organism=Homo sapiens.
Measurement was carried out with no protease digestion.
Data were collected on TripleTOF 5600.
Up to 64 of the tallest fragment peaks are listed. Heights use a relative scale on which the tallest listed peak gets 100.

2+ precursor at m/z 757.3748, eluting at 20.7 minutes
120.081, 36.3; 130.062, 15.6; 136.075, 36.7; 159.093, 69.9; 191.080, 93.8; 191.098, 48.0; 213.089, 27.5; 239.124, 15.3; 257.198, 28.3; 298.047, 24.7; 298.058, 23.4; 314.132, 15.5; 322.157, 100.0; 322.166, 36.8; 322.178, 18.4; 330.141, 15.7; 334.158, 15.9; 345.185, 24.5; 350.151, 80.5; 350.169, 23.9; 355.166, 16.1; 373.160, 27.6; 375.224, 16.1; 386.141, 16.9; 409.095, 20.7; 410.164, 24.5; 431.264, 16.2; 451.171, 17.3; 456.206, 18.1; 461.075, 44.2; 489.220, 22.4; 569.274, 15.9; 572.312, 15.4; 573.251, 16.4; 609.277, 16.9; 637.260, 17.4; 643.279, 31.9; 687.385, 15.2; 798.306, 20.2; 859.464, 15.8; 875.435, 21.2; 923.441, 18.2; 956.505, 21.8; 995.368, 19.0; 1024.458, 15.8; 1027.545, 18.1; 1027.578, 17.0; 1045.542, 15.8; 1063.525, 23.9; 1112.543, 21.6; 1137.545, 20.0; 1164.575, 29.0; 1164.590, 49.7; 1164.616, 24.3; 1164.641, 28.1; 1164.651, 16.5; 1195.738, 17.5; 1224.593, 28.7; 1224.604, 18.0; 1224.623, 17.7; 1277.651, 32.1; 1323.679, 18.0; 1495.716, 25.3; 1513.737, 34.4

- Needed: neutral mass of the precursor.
  That works out to 1512.735 Da: (m/z − 1.00728) × 2.

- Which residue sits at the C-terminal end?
  The residue is threonine (T).

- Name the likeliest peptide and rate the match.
    YWTDAASKTISVAT (fairly confident, 90%)

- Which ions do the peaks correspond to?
  * 136.08 = immonium Y
* 159.09 = immonium W
* 322.16 = a2
* 350.15 = b2
* 569.27 = b10²⁺
* 637.26 = b5
* 923.44 = b8
* 1024.46 = b9
* 1045.54 = y11-H2O
* 1137.55 = b10
* 1164.62 = y12
* 1224.59 = b11
* 1323.68 = b12